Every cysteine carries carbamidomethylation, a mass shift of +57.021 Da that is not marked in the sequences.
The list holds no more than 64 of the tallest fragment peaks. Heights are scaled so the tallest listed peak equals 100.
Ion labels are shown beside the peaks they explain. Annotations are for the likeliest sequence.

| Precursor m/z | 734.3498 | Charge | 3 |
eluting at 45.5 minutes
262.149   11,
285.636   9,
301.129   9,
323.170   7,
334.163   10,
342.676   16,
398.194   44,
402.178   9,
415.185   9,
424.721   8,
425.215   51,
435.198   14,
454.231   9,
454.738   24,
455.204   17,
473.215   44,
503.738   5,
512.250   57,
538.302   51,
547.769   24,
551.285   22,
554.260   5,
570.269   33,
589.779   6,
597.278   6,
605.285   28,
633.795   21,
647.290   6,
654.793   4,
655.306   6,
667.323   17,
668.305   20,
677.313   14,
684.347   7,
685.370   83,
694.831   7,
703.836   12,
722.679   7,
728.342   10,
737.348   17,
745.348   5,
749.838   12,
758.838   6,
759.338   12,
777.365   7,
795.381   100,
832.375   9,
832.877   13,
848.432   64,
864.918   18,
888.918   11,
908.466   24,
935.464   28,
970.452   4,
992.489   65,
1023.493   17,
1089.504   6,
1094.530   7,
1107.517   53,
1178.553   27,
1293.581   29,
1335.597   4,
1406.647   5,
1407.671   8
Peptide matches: unassigned
Measured neutral mass: 2200.028 Da

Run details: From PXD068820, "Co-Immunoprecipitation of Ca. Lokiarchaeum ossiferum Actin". Species sampled: Candidatus Lokiarchaeum ossiferum. Experimental condition: material: formaldehyde-crosslinked cell lysate; treatment: IgG beads (control); extract: immunoprecipitation, on-bead digest. Proteins were cut into peptides with trypsin. These spectra were measured on timsTOF HT.